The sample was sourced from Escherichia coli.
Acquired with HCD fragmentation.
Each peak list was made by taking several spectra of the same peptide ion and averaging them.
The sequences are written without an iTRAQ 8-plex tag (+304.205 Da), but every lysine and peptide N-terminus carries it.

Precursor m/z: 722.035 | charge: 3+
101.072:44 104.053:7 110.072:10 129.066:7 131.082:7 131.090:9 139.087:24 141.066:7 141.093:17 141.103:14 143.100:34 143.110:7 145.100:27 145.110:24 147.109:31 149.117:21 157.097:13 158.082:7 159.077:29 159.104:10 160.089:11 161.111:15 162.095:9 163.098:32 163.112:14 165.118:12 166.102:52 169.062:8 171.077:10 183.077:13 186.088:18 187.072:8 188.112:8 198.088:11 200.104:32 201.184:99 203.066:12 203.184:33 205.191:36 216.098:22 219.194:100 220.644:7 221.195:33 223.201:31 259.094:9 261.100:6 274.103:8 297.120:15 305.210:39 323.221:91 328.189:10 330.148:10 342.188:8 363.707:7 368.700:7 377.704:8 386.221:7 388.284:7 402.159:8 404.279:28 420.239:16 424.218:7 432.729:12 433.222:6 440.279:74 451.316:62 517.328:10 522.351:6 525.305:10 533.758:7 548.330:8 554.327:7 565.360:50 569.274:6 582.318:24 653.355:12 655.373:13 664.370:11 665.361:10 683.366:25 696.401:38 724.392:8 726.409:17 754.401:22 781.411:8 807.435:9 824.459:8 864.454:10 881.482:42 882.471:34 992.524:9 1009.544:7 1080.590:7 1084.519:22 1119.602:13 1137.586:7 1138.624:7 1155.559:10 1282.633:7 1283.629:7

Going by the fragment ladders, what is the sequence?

The precursor at m/z 722.035 with charge 3+ has a neutral mass of 2163.083 Da.

Starting from water plus a proton (19.018), the y series reads from the C-terminus:
y1 451.316: +432.298 = K(+304.21)
y2 565.360: +114.044 = N
y3 696.401: +131.041 = M
y4 824.459: +128.058 = Q
y5 881.482: +57.023 = G
y6 1009.544: +128.062 = Q
y? 1282.633: +273.089 = a stretch of undetermined residues
Taking the last y ion from MH+ leaves 881.46 = a stretch of undetermined residues

b series read N-terminus first; origin at a proton (1.007):
b? 683.366: +682.359 = a stretch of undetermined residues
b? 754.401: +71.035 = A
b? 882.471: +128.070 = Q
b? 1084.519: +202.048 = a gap (could be D + S, in either order)
b? 1155.559: +71.040 = A
b? 1283.629: +128.070 = Q

Result: (682.359 Da)AQ(202.048 Da)AQGQMNK, incomplete where a mass is shown.

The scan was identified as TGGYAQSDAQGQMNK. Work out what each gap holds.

Gap 682.359 -> [+304.2054]-TGGY (682.359)
Gap 202.048 -> SD (202.059)
Total: 2163.084 Da calculated, 2163.083 Da from the precursor.

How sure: high, 99%
Annotation:
m/z 101.072: Q immonium
m/z 104.053: M immonium
m/z 274.103: internal SDA
m/z 305.210: intact tag
m/z 402.159: internal AQSD
m/z 432.729: y5-17^2+
m/z 451.316: y1
m/z 548.330: y2-17
m/z 565.360: y2
m/z 655.373: a4
m/z 665.361: b4-18
m/z 683.366: b4
m/z 696.401: y3
m/z 726.409: a5
m/z 754.401: b5
m/z 807.435: y4-17
m/z 824.459: y4
m/z 864.454: b6-18
m/z 881.482: y5
m/z 882.471: b6
m/z 992.524: y6-17
m/z 1009.544: y6
m/z 1084.519: b8
m/z 1155.559: b9
m/z 1282.633: y9
m/z 1283.629: b10